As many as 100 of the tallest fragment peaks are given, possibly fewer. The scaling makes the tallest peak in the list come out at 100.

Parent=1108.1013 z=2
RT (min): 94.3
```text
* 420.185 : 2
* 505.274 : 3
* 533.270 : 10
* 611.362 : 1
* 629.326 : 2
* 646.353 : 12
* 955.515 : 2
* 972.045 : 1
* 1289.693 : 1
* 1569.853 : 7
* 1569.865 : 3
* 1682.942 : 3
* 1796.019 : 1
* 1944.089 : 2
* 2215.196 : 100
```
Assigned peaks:
| m/z | ion |
|---|---|
| 611.362 | y5 |
| 955.515 | y8 +GTW |
| 1569.853 | y14 |
| 1682.942 | y15 +L |
| 1796.019 | y16 +I |
| 972.045 | y17++ +F |
| 420.185 | b4 |
| 533.270 | b5 +I |
| 646.353 | b6 +L |
| 629.326 | b6-NH3 |
| 505.274 | a5 |
| 2215.196 | p |
First choice: SGQFILPAIVSFGTWHVVTR
Match confidence: highly likely, 90%
Alternative assignments: none
Theoretical neutral mass: 2214.1950 Da; Precursor mass error: -3.1 ppm; Bonds covered: 6 of 19; Precursor neutral mass: 2214.188 Da

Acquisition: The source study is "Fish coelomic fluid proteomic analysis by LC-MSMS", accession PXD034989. The digesting enzyme was trypsin. MS used: timsTOF Pro.